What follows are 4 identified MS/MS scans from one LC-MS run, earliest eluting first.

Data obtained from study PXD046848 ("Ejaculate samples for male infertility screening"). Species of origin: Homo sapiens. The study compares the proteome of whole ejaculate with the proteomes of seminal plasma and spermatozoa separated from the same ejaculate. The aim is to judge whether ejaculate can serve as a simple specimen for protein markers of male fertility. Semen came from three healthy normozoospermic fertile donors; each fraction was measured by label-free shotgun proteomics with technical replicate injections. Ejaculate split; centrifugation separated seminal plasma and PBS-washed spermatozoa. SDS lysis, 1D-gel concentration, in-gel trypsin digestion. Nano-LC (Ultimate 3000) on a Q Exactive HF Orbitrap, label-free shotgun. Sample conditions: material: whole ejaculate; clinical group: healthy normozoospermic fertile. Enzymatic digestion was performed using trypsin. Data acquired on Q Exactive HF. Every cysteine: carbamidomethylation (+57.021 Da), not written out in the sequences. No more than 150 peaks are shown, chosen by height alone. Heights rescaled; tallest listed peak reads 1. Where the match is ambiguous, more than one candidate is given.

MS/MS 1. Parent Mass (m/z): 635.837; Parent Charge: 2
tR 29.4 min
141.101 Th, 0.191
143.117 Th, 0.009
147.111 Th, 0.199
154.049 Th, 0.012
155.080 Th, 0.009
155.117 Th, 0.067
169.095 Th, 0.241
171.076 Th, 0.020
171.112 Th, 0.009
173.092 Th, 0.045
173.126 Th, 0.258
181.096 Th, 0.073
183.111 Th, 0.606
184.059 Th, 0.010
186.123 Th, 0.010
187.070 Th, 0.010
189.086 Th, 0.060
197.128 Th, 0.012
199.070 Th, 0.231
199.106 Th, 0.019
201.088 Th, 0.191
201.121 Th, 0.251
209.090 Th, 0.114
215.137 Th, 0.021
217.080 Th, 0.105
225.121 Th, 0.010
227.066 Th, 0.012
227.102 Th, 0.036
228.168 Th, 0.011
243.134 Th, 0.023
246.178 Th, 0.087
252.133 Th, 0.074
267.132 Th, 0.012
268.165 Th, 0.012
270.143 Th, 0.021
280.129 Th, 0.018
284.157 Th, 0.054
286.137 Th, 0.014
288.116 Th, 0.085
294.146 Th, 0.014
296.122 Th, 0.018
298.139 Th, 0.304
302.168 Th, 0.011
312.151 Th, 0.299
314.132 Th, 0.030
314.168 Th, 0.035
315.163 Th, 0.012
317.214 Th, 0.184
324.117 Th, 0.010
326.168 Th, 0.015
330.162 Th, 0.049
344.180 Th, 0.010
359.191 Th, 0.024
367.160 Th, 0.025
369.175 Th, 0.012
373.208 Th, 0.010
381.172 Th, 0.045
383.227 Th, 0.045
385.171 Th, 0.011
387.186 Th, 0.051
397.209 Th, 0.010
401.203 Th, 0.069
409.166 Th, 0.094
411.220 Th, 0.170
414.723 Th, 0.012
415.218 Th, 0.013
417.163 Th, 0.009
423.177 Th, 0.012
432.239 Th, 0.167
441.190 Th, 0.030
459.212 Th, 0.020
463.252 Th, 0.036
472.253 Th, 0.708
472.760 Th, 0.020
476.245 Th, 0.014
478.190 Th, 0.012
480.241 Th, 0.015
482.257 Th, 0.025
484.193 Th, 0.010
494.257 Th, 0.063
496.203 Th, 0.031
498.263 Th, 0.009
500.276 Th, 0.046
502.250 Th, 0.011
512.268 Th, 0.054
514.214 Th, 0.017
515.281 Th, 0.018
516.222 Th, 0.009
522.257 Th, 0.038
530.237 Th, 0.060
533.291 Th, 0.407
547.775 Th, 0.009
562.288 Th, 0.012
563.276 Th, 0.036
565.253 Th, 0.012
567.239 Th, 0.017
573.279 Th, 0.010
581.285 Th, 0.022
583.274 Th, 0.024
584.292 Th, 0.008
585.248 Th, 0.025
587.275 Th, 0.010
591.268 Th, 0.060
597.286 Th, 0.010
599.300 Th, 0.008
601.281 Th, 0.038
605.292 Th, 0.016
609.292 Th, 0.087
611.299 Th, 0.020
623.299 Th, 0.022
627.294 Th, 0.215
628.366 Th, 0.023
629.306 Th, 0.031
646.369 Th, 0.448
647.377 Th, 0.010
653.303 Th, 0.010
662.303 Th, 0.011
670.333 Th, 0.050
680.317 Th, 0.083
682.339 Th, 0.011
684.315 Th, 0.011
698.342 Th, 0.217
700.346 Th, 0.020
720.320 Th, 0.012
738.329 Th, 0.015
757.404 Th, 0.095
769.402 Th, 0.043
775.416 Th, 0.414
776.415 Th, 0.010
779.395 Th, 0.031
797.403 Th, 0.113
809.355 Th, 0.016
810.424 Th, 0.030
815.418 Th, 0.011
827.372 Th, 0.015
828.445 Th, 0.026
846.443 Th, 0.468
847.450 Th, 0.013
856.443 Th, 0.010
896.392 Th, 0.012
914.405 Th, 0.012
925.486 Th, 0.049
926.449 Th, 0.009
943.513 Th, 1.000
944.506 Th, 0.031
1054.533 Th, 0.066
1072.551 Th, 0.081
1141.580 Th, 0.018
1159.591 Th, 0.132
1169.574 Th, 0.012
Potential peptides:
- AEPLTWAQLNK - 85%
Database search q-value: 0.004 | Source protein: Endogenous retrovirus group K member 16 Rec protein (ERVK-16, P61578) | Order taken from the database: A1-E2, Q8-N10
Matched peaks:
y1 147.111
b2 201.088
b3 298.139
b4 411.220
b5 512.268
b6 698.342
b7 769.402
b3-H2O 280.129
b5-H2O 494.257
a2 173.092
a3 270.143
a4 383.227

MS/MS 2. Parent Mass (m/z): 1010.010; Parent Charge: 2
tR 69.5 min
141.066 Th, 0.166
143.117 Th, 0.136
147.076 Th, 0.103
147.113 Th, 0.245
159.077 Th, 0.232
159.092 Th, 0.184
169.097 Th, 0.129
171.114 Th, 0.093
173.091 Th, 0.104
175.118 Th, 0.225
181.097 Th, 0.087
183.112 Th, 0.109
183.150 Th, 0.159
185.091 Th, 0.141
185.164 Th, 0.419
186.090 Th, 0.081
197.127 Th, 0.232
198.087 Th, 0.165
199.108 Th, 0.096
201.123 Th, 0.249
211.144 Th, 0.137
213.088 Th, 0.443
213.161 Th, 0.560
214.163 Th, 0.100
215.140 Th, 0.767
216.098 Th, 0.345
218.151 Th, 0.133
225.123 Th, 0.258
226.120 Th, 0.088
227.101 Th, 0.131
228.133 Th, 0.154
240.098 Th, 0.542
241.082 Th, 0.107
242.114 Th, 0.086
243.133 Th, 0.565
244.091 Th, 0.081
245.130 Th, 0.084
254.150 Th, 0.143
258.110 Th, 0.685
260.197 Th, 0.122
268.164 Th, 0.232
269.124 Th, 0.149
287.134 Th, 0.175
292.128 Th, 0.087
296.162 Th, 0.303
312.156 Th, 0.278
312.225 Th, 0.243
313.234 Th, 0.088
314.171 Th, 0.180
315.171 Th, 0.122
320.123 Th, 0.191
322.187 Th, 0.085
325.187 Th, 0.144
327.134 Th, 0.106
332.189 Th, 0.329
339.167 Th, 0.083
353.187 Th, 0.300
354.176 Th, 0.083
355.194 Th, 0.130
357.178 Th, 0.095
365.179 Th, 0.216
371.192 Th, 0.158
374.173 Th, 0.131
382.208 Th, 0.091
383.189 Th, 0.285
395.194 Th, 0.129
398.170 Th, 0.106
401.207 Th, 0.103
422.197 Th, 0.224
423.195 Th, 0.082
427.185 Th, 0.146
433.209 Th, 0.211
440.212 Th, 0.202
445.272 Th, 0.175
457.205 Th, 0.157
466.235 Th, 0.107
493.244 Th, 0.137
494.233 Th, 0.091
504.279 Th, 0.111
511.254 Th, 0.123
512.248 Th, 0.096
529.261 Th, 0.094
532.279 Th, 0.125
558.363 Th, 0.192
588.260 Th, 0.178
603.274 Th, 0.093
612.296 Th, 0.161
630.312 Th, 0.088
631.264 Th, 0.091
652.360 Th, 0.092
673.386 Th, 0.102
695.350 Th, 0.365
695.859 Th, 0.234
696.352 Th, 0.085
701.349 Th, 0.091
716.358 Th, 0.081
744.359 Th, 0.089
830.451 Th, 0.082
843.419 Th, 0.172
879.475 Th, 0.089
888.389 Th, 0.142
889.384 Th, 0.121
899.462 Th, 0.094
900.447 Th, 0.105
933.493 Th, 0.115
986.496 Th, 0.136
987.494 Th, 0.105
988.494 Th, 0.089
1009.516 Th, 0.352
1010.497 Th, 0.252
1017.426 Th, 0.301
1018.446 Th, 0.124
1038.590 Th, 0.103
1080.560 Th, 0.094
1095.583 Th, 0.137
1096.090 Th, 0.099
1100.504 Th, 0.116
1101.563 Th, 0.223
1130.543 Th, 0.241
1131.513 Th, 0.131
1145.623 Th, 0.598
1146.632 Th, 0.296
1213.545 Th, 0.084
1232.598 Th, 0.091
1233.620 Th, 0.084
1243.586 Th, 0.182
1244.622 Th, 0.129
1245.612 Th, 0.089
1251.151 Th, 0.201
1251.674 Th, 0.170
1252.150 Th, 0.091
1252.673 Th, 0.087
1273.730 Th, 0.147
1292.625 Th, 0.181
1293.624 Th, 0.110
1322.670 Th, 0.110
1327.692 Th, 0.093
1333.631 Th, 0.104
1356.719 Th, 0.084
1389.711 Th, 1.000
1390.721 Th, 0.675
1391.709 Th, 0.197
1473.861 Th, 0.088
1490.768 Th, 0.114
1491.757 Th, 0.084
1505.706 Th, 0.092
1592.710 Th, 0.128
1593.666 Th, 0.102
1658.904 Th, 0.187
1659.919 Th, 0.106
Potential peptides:
- EQLSATPPDFSCALELLK - 90%
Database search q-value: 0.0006 | Source protein: T-complex protein 11 homolog (TCP11, Q8WWU5) | Order taken from the database: E1-Q2, S4-A5, P7-D9, S11-L16
Matched peaks:
y1 147.113
y2 260.197
y8 933.493
y9 1080.560
y12 1389.711
y12++ 695.350
y13 1490.768
b2 258.110
b3 371.192
b5 529.261
b6 630.312
y9-NH3++ 532.279
b2-H2O 240.098
b2-NH3 241.082
b3-H2O 353.187
b4-H2O 440.212
b5-H2O 511.254
b6-H2O 612.296
internal-TPP 296.162
internal-SATP 357.178
internal-PPDF 457.205
y12 iso1 1390.721
Apparently also in the isolation window: ELASQPDVDGFLVGGASLKPEFVDIINAK (3+), giving y2 218.151, b2 243.133, b3 314.171, y5 558.363, y6 673.386, y10 1145.623, y16 1658.904

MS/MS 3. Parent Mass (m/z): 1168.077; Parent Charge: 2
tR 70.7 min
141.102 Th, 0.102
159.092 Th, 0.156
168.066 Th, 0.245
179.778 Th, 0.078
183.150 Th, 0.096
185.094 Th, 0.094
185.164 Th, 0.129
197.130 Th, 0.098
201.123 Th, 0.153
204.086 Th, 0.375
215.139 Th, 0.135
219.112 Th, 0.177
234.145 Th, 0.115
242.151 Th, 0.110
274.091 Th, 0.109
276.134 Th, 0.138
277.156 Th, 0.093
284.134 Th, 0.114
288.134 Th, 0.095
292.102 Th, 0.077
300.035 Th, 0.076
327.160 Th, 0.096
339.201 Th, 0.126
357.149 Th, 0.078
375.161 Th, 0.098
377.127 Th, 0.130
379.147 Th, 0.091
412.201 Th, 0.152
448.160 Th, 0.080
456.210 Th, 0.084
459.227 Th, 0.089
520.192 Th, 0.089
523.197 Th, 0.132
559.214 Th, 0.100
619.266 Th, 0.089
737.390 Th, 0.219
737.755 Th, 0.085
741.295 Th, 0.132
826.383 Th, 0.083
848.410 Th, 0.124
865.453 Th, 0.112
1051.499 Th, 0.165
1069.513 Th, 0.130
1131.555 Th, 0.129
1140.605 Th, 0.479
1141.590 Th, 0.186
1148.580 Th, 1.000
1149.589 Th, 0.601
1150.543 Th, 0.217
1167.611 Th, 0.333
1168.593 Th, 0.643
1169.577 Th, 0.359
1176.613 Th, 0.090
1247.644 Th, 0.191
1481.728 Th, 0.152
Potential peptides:
- AFCSFQIYAVPWQGTMTLSK - 90%
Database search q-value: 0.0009 | Source protein: Cystatin-C (CST3, P01034) | Order taken from the database: A1-F2, S4-Q6, Y8-A9, P11-W12, G14-L18, S19-K20
Matched peaks:
y2 234.145
y7 737.390
y8 865.453
y10 1148.580
y11 1247.644
y13 1481.728
b2 219.112
b3 379.147
b6 741.295
y8-NH3 848.410
y10-NH3 1131.555
b4-H2O 448.160
internal-PWQ 412.201
internal-CSFQ 523.197
imm W 159.092
y10 iso1 1149.589

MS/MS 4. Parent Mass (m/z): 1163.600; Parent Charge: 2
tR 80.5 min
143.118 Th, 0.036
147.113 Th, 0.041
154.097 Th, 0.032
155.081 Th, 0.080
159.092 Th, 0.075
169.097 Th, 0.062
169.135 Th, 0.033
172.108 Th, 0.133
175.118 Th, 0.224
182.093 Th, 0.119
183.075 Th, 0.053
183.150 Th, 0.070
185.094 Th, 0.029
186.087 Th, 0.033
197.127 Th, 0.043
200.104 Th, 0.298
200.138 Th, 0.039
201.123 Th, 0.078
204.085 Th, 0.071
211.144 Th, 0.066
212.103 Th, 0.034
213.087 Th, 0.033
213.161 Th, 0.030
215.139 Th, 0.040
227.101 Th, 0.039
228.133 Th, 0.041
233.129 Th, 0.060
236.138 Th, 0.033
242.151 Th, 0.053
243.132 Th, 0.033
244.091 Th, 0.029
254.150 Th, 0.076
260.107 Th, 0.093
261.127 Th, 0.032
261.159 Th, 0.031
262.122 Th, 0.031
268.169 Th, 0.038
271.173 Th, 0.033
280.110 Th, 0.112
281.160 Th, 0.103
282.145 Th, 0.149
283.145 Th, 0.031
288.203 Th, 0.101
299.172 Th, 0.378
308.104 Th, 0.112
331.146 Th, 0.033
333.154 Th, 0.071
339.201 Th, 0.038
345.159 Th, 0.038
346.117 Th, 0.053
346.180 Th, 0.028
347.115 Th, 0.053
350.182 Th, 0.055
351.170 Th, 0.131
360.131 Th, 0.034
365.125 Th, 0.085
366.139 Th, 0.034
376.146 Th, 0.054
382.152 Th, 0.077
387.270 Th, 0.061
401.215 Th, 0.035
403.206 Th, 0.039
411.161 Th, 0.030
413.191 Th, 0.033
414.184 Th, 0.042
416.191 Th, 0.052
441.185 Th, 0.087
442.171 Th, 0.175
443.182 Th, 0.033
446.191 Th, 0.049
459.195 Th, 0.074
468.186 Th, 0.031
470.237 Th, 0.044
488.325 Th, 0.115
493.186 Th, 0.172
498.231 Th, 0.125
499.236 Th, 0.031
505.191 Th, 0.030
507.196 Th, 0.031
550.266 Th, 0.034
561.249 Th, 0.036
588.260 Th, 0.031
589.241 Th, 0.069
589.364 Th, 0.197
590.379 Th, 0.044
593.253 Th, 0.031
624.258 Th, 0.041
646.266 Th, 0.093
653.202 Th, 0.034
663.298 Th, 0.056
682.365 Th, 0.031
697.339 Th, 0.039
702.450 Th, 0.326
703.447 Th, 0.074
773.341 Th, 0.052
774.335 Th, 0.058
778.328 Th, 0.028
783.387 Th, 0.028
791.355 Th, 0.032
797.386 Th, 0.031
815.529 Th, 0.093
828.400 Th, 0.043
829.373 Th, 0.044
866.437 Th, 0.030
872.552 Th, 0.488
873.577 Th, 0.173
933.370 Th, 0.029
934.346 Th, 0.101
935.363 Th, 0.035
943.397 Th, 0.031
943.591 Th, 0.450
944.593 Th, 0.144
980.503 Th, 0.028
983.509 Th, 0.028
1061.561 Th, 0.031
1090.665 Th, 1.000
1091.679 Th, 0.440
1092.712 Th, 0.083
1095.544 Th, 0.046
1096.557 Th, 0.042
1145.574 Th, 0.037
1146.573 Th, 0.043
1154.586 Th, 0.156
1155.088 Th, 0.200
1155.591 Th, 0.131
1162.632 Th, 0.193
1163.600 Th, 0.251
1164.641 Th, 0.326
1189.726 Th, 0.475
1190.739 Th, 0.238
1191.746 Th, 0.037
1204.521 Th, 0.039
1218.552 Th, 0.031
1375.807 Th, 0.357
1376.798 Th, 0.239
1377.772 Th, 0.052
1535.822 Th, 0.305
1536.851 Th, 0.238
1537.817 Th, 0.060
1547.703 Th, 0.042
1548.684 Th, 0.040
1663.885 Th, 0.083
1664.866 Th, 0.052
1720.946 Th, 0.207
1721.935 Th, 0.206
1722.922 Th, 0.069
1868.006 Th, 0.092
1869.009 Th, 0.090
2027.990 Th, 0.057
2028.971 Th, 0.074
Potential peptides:
- QAVCFGQCWVFAGILTTVLR - 99%
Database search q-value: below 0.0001 | Source protein: Protein-glutamine gamma-glutamyltransferase 4 (TGM4, P49221) | Order taken from the database: Q1-A2
Matched peaks:
y1 175.118
y2 288.203
y3 387.270
y4 488.325
y5 589.364
y6 702.450
y7 815.529
y8 872.552
y9 943.591
y10 1090.665
y11 1189.726
y12 1375.807
y13 1535.822
y14 1663.885
y15 1720.946
y16 1868.006
y17 2027.990
b2 200.104
b3 299.172
b4 459.195
b6 663.298
b7 791.355
b2-H2O 182.093
b2-NH3 183.075
b3-H2O 281.160
b3-NH3 282.145
b4-H2O 441.185
b4-NH3 442.171
b5-H2O 588.260
b5-NH3 589.241
b6-NH3 646.266
b7-H2O 773.341
b7-NH3 774.335
b8-H2O 933.370
b8-NH3 934.346
a2 172.108
a3 271.173
precursor-H2O++ 1154.586
precursor++ 1163.600
internal-GQ 186.087
internal-LT-H2O 197.127
internal-TV 201.123
internal-VL 213.161
internal-LT 215.139
internal-AGI 242.151
internal-VC 260.107
internal-CF-CO 280.110
internal-CF 308.104
internal-FGQ 333.154
internal-GQC 346.117
internal-CW 347.115
internal-CFG 365.125
internal-CFGQ 493.186
internal-CWVF 593.253
imm W 159.092
y9 iso1 944.593
precursor-H2O++ iso1 1155.088
precursor-H2O++ iso2 1155.591
y11 iso1 1190.739
y11 iso2 1191.746
y12 iso1 1376.798
y15 iso1 1721.935
y16 iso1 1869.009